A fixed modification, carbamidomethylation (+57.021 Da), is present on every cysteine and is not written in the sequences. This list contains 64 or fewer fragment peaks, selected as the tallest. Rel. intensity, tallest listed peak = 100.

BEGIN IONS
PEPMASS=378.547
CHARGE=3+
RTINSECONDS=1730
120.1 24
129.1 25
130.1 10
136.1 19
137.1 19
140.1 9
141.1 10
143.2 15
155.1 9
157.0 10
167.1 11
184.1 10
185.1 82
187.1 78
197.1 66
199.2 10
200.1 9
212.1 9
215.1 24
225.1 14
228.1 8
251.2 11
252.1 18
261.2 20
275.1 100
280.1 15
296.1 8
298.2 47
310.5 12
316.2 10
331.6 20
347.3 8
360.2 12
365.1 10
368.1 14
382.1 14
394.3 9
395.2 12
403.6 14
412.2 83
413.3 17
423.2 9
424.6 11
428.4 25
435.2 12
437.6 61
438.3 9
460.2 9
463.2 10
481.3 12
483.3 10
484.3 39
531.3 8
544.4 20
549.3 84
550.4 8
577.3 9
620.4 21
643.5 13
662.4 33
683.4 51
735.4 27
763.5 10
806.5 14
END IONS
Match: ELQTLHNLR(+10), 99%
PTMs: a heavy SILAC label on R9
Annotated peaks: 167.1 [y1-H2O], 185.1 [y1], 215.1 [a2], 225.1 [b2-H2O], 275.1 [y4 2+], 298.2 [y2], 331.6 [y5 2+], 395.2 [y3-NH3], 412.2 [y3], 413.3 [y3 13C], 549.3 [y4], 550.4 [y4 13C], 662.4 [y5], 763.5 [y6]

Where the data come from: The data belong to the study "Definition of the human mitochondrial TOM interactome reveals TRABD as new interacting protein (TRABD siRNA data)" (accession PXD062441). Source organism: Homo sapiens. Experimental condition: strain: HEK293 Flp-In T-REx; material: whole cell lysate; medium: SILAC DMEM high glucose with 10% dialyzed FBS; time: 72 h after siRNA transfection; silac mix: TRABD siRNA versus non-targeting siRNA. The protease used was trypsin. Tandem mass spectra were obtained on Orbitrap Ascend by means of HCD fragmentation. Fragment tolerance: 0.5 m/z.